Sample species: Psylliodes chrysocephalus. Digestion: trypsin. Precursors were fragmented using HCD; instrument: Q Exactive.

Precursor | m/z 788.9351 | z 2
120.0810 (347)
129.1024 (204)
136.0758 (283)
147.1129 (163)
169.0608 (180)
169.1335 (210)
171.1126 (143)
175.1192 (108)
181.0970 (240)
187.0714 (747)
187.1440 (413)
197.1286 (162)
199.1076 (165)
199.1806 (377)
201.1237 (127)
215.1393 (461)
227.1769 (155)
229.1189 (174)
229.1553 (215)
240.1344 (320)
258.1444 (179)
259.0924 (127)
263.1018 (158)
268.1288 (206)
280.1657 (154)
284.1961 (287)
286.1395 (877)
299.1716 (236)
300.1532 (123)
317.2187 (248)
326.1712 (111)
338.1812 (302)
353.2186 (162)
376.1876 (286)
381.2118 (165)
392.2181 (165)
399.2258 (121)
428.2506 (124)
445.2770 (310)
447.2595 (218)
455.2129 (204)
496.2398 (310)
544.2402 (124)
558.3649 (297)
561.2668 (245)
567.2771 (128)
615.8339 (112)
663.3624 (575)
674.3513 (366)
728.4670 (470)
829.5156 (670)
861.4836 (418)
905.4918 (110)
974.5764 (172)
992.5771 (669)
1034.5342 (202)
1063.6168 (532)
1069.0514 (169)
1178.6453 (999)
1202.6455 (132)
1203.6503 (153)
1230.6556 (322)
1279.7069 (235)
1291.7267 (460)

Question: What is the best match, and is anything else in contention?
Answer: PTVTGFLPLVVDYR (90%)

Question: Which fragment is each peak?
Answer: y10+ 1178.6453, y7+ 861.4836, immonium F 120.0810, int VTG-H2O 240.1344, y2+ 338.1812, immonium Y 136.0758, b2-H2O+ 181.0970, y11+ 1279.7069, int VTG 258.1444, y8+ 974.5764, b2+ 199.1076, b4-H2O+ 381.2118, b3-H2O+ 280.1657, a2+ 171.1126, b4+ 399.2258, y1+ 175.1192